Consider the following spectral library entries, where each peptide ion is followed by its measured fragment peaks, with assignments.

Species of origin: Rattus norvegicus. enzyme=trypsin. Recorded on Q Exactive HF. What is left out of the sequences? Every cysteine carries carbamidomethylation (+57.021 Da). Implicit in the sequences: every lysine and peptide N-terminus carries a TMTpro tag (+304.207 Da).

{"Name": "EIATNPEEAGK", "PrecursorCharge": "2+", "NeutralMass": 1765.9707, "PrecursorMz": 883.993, "mass": [230.170, 232.177, 233.180, 305.214, 323.225, 356.145, 388.288, 406.262, 434.257, 442.273, 451.320, 508.341, 519.346, 547.341, 579.378, 590.383, 618.378, 675.397, 690.410, 691.431, 701.415, 708.421, 719.426, 773.381, 774.380, 777.390, 789.441, 805.474, 815.458, 816.441, 833.468, 837.463, 874.987, 888.424, 891.431, 916.504, 930.520, 934.516, 1031.542, 1042.538, 1048.559, 1059.567, 1063.518, 1149.607, 1160.614, 1171.583, 1188.606, 1220.644, 1259.643, 1316.665, 1333.729, 1334.682, 1373.664, 1462.771, 1534.805, 1537.815, 1573.811, 1588.824, 1591.833, 1605.839, 1609.852, 1635.840, 1749.954, 1766.977], "RelativeIntensity": [8, 3, 6, 7, 2, 1, 2, 4, 28, 1, 7, 17, 4, 18, 16, 2, 20, 2, 2, 2, 3, 11, 15, 2, 5, 5, 2, 6, 7, 1, 37, 3, 6, 2, 1, 3, 1, 52, 2, 1, 12, 7, 2, 11, 2, 2, 12, 12, 8, 4, 6, 2, 2, 3, 3, 3, 2, 7, 8, 52, 38, 2, 8, 100], "annotation": ["", "", "", "intact tag", "", "internal-PEE", "", "a1", "b1", "", "y1", "y2", "a2", "b2", "y3", "a3", "b3", "", "y4-H2O", "a4", "b4-H2O", "y4", "b4", "", "", "", "", "a5", "b5-H2O", "b5-NH3", "b5", "y5", "precursor-H2O 2+", "", "", "y6-H2O", "b6", "y6", "y7-NH3", "b7-NH3", "y7", "b7", "", "y8", "a8", "b8-NH3", "b8", "y9", "b9", "b10", "y10", "", "", "", "", "", "", "", "", "", "", "", "", "precursor"]}
Reliability: 99%

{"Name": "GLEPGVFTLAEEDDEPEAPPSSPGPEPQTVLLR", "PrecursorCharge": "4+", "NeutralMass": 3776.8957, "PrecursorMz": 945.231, "mass": [120.081, 155.081, 175.119, 195.113, 199.108, 201.087, 226.155, 227.103, 231.113, 245.077, 249.123, 254.114, 254.150, 282.145, 298.140, 323.225, 341.182, 351.166, 360.104, 369.177, 381.177, 401.287, 451.320, 471.136, 475.320, 484.255, 576.367, 601.403, 603.846, 604.363, 666.310, 689.226, 740.425, 749.347, 758.437, 786.280, 826.514, 829.510, 839.495, 857.505, 955.558, 1004.574, 1052.610, 1087.611, 1105.621, 1109.632, 1172.701, 1200.695, 1206.684, 1218.707, 1289.744, 1293.717, 1380.749, 1418.782, 1477.802, 1538.833, 1556.842, 1574.854, 1645.891, 1789.800, 1871.986, 1889.055, 1889.817, 1906.927], "RelativeIntensity": [11, 3, 4, 2, 3, 2, 3, 9, 3, 1, 2, 2, 2, 3, 8, 1, 2, 5, 1, 6, 3, 2, 2, 2, 4, 6, 2, 2, 9, 36, 2, 1, 1, 3, 23, 1, 24, 7, 2, 40, 1, 12, 10, 16, 14, 10, 2, 9, 40, 7, 6, 8, 5, 3, 15, 3, 7, 100, 4, 8, 4, 10, 14, 2], "annotation": ["imm F", "internal-PG", "y1", "internal-PP", "internal-EP-CO", "internal-AE", "", "internal-EP", "internal-FT-H2O", "internal-ED", "internal-FT", "", "internal-PGV", "internal-PPS", "internal-PEA", "", "", "", "internal-EDD", "internal-PPSS", "internal-PGPE", "y3", "", "", "b2", "", "a3", "y5", "y11 2+", "b3", "", "", "b5-H2O", "", "b5", "", "y7", "a6", "b6-H2O", "b6", "y8", "b7", "y9", "b8-H2O", "b8", "y10", "", "b9-H2O", "y11", "b9", "b10", "y12", "y13", "b11", "y14", "", "y15-H2O", "y15", "y16", "", "y18", "", "", "b15"]}
Reliability: 99%

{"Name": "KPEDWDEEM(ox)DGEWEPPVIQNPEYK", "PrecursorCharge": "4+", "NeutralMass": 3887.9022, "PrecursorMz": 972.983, "mass": [159.092, 167.118, 169.133, 195.113, 197.128, 199.107, 227.102, 230.170, 233.180, 242.150, 243.108, 266.186, 294.181, 299.103, 305.214, 379.270, 388.288, 407.265, 424.292, 451.320, 535.324, 614.383, 649.367, 709.521, 725.415, 737.516, 743.426, 822.468, 840.478, 920.468, 954.522, 963.611, 1065.555, 1078.639, 1082.588, 1264.720, 1379.745, 1480.794, 1488.838, 1508.787, 1609.831, 1637.830, 1720.866, 1784.865, 1835.890, 1892.915, 1899.891, 1956.913, 1993.962, 2003.946, 2021.957, 2057.961, 2067.942, 2085.956, 2180.044, 2208.027, 2226.035, 2244.040, 2254.019, 2272.030, 2337.080, 2383.063, 2401.077, 2942.027], "RelativeIntensity": [25, 4, 14, 8, 9, 8, 10, 7, 5, 4, 4, 8, 32, 4, 9, 11, 6, 20, 5, 29, 19, 41, 16, 6, 7, 48, 16, 5, 100, 4, 18, 6, 6, 35, 6, 9, 38, 4, 31, 21, 7, 35, 7, 11, 20, 13, 21, 14, 11, 5, 33, 12, 8, 51, 5, 9, 4, 7, 4, 10, 14, 5, 13, 4], "annotation": ["imm W", "internal-PP-CO", "internal-PV-CO", "internal-PP", "internal-PV", "internal-PE-CO", "internal-PE", "", "", "internal-IQ", "internal-QN", "", "internal-PPV", "", "intact tag", "", "", "internal-PPVI", "", "y1", "internal-PPVIQ", "y2", "internal-PPVIQN", "a1", "y3-H2O", "b1", "y3", "y4-H2O", "y4", "", "y5", "b3", "y6-NH3", "b4", "y6", "b5", "b6", "a7", "y10", "b7", "a8", "b8", "b9-CH4SO", "b9", "b10-CH4SO", "b11-CH4SO", "b10", "b11", "", "", "b12-CH4SO", "a12", "b12-H2O", "b12", "", "b13-CH4SO", "", "a13", "b13-H2O", "b13", "b14-CH4SO", "b14-H2O", "b14", ""]}
Reliability: 99%

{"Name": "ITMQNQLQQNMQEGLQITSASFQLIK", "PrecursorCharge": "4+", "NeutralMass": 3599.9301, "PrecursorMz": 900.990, "mass": [120.081, 175.119, 207.113, 226.082, 230.170, 233.180, 242.150, 243.109, 276.134, 299.172, 305.215, 348.257, 354.140, 374.149, 390.304, 418.299, 451.320, 485.181, 519.346, 564.404, 614.384, 632.376, 650.387, 677.489, 701.417, 778.446, 787.537, 788.524, 805.547, 830.457, 892.489, 895.446, 909.515, 952.615, 992.551, 1003.522, 1009.535, 1020.547, 1039.648, 1046.534, 1081.579, 1110.687, 1116.606, 1133.631, 1197.719, 1210.623, 1261.690, 1298.767, 1372.723, 1383.719, 1389.749, 1486.769, 1503.790, 1539.873, 1617.804, 1634.832, 1640.874, 1643.884, 1801.007, 1891.934, 2008.960, 2541.169, 2545.184, 2701.307], "RelativeIntensity": [19, 4, 4, 4, 5, 4, 7, 8, 6, 4, 8, 8, 7, 4, 4, 23, 79, 4, 17, 69, 4, 5, 23, 36, 4, 38, 6, 8, 19, 5, 29, 12, 9, 11, 5, 7, 12, 60, 15, 8, 5, 5, 10, 50, 6, 6, 25, 9, 4, 5, 16, 6, 13, 5, 7, 23, 15, 20, 100, 6, 4, 13, 8, 34], "annotation": ["imm F", "", "", "", "", "", "internal-QL", "internal-QN", "internal-FQ", "internal-GLQ", "intact tag", "", "", "internal-MQN", "a1", "b1", "y1", "", "b2", "y2", "", "b3-H2O", "b3", "y3", "", "b4", "y4-H2O", "y4-NH3", "y4", "", "b5", "", "", "y5", "a6", "b6-NH3", "", "b6", "y6", "", "", "y7", "b7-NH3", "b7", "y8", "", "b8", "y9", "b9-NH3", "", "b9", "b10-NH3", "b10", "", "b11-NH3", "b11", "", "", "", "b13", "", "", "", ""]}
Reliability: 99%

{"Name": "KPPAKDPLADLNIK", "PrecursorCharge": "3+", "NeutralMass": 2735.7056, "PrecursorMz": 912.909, "mass": [138.055, 230.170, 232.177, 233.180, 305.214, 323.225, 388.288, 451.319, 564.404, 576.380, 577.382, 581.393, 678.447, 698.452, 709.521, 736.514, 737.516, 791.531, 813.479, 906.558, 977.595, 1002.658, 1023.616, 1027.596, 1031.610, 1049.548, 1094.654, 1170.710, 1187.731, 1209.679, 1302.762, 1389.855, 1392.865, 1434.961, 1436.807, 1549.987, 1550.009, 1732.129, 1735.062, 1760.124, 1770.034, 1786.054, 1831.160, 1839.066, 1840.066, 1843.078, 1903.150, 1946.187, 1983.182, 2000.202, 2016.189, 2059.269, 2127.278, 2173.315, 2286.401, 2432.507, 2504.540, 2506.546, 2558.552, 2562.568, 2575.574, 2578.583, 2719.686, 2736.710], "RelativeIntensity": [4, 9, 3, 6, 8, 3, 6, 18, 8, 2, 8, 3, 10, 3, 9, 4, 69, 16, 22, 5, 8, 3, 2, 5, 3, 3, 2, 2, 36, 7, 3, 12, 9, 7, 4, 67, 2, 3, 2, 7, 2, 2, 5, 3, 5, 11, 4, 15, 3, 46, 2, 4, 2, 11, 5, 4, 3, 3, 5, 4, 32, 46, 8, 100], "annotation": ["", "", "", "", "intact tag", "", "", "y1", "y2", "", "", "", "y3", "internal-PPAK", "a1", "", "b1", "y4", "internal-PPAKD", "y5", "y6", "b4", "", "", "", "", "", "y8-NH3", "y8", "", "y9", "", "", "b5", "", "b6", "", "a8", "y10", "b8", "", "", "b9", "", "", "", "y12", "b10", "y13-NH3", "y13", "", "b11", "", "b12", "b13", "", "", "", "", "", "", "", "", "precursor"]}
Reliability: 99%